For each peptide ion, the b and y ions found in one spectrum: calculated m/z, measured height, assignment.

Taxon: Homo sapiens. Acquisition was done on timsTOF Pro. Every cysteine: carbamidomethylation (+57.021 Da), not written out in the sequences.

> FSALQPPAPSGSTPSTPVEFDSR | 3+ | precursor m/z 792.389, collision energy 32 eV
| 419.229 | 48 | "b4+"
| 425.209 | 54 | "y7++"
| 547.287 | 43 | "b5+"
| 567.775 | 100 | "y10++"
| 618.299 | 38 | "y11++"
| 653.289 | 5 | "y5+"
| 690.326 | 63 | "y13++"
| 752.357 | 35 | "y6+"
| 782.368 | 39 | "y15++"
| 812.430 | 70 | "b8+"
| 817.886 | 43 | "y16++"
| 849.410 | 30 | "y7+"
| 914.939 | 44 | "y18++"
| 950.458 | 30 | "y8+"
| 1037.490 | 25 | "y9+"
| 1134.543 | 6 | "y10+"
| 1140.568 | 5 | "b12+"
| 1241.616 | 32 | "b13+"

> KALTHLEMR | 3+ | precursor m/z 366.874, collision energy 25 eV
| 306.159 | 100 | "y2+"
| 343.176 | 15 | "y5++"
| 393.700 | 61 | "y6++"
| 435.202 | 32 | "y3+"
| 485.761 | 66 | "y8++"
| 548.286 | 52 | "y4+"
| 551.330 | 30 | "b5+"
| 685.345 | 26 | "y5+"
| 786.393 | 34 | "y6+"

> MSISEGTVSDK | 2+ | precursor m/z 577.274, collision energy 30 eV
| 332.164 | 28 | "b3+"
| 349.172 | 31 | "y3+"
| 419.196 | 38 | "b4+"
| 448.240 | 36 | "y4+"
| 548.238 | 38 | "b5+"
| 549.288 | 36 | "y5+"
| 606.309 | 100 | "y6+"
| 735.352 | 72 | "y7+"
| 805.376 | 34 | "b8+"
| 822.384 | 66 | "y8+"
| 935.468 | 39 | "y9+"
| 1022.500 | 36 | "y10+"

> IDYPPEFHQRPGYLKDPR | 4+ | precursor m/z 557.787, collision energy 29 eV
| 229.118 | 33 | "b2+"
| 258.150 | 50 | "y4++"
| 272.172 | 91 | "y2+"
| 392.182 | 100 | "b3+"
| 489.234 | 60 | "b4+"
| 628.378 | 57 | "y5+"
| 715.330 | 57 | "b6+"
| 821.926 | 67 | "y13++"
| 857.423 | 40 | "b14++"
| 870.452 | 84 | "y14++"
| 918.979 | 89 | "y15++"
| 945.515 | 23 | "y8+"
| 1027.510 | 83 | "b17++"

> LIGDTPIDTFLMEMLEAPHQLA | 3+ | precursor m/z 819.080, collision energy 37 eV
| 399.224 | 57 | "b4+"
| 468.257 | 73 | "y4+"
| 565.309 | 100 | "y5+"
| 636.346 | 87 | "y6+"
| 978.484 | 49 | "y17++"
| 1009.514 | 84 | "y9+"

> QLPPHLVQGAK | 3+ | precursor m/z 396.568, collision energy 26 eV
| 339.203 | 65 | "b3+"
| 376.724 | 90 | "y7++"
| 393.237 | 28 | "b7++"
| 403.230 | 100 | "y4+"
| 425.251 | 62 | "y8++"
| 473.777 | 56 | "y9++"
| 502.298 | 48 | "y5+"
| 615.382 | 80 | "y6+"
| 686.398 | 60 | "b6+"
| 752.441 | 37 | "y7+"
| 849.494 | 26 | "y8+"

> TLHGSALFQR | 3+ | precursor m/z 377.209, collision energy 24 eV
| 352.198 | 43 | "b3+"
| 409.219 | 20 | "b4+"
| 450.246 | 100 | "y3+"
| 496.251 | 21 | "b5+"
| 563.330 | 17 | "y4+"
| 567.289 | 24 | "b6+"
| 778.421 | 3 | "y7+"

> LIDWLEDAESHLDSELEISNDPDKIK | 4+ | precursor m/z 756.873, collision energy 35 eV
| 260.197 | 92 | "y2+"
| 342.202 | 75 | "b3+"
| 388.292 | 58 | "y3+"
| 458.740 | 52 | "y8++"
| 515.282 | 45 | "y9++"
| 528.282 | 38 | "b4+"
| 579.804 | 64 | "y10++"
| 600.372 | 64 | "y5+"
| 636.346 | 62 | "y11++"
| 715.398 | 45 | "y6+"
| 801.896 | 100 | "y14++"
| 829.441 | 69 | "y7+"
| 877.399 | 84 | "b15++"
| 916.473 | 22 | "y8+"
| 926.968 | 64 | "y16++"
| 1029.557 | 22 | "y9+"
| 1070.524 | 19 | "y19++"
| 1128.037 | 56 | "y20++"
| 1158.600 | 27 | "y10+"
| 1192.559 | 45 | "y21++"
| 1249.101 | 69 | "y22++"
| 1261.582 | 45 | "b22++"

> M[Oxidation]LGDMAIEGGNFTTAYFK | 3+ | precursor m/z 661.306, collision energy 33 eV
| 294.181 | 90 | "y2+"
| 433.175 | 100 | "b4+"
| 629.329 | 69 | "y5+"
| 635.253 | 82 | "b6+"
| 730.377 | 53 | "y6+"
| 748.337 | 92 | "b7+"
| 1105.465 | 11 | "b11+"
| 1105.531 | 63 | "y10+"

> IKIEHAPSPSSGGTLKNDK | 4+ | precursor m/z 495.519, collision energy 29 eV
| 376.183 | 40 | "y3+"
| 460.246 | 80 | "y9++"
| 484.313 | 46 | "b4+"
| 504.278 | 64 | "y4+"
| 530.793 | 100 | "b10++"
| 552.288 | 46 | "y11++"
| 617.362 | 30 | "y5+"
| 621.372 | 70 | "b5+"
| 748.379 | 64 | "y15++"
| 775.431 | 32 | "y7+"
| 919.484 | 18 | "y9+"
| 1006.516 | 41 | "y10+"

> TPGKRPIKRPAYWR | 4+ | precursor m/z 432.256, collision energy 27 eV
| 346.679 | 100 | "y5++"
| 488.777 | 95 | "y7++"
| 524.262 | 41 | "y3+"
| 593.846 | 28 | "y9++"
| 692.352 | 94 | "y5+"

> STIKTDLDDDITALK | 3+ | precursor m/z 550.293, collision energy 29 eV
| 331.234 | 46 | "y3+"
| 432.282 | 61 | "y4+"
| 545.366 | 57 | "y5+"
| 646.341 | 52 | "b6+"
| 660.393 | 21 | "y6+"
| 730.896 | 66 | "y13++"
| 759.425 | 35 | "b7+"
| 775.420 | 100 | "y7+"
| 890.447 | 50 | "y8+"
| 1104.505 | 28 | "b10+"

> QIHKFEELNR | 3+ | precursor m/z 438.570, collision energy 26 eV
| 266.148 | 12 | "y4++"
| 289.162 | 36 | "y2+"
| 330.669 | 3 | "y5++"
| 379.209 | 15 | "b3+"
| 402.246 | 25 | "y3+"
| 468.251 | 34 | "y7++"
| 507.304 | 29 | "b4+"
| 513.274 | 37 | "b8++"
| 531.289 | 49 | "y4+"
| 536.780 | 100 | "y8++"
| 593.322 | 33 | "y9++"
| 660.331 | 42 | "y5+"
| 807.400 | 33 | "y6+"
| 935.495 | 9 | "y7+"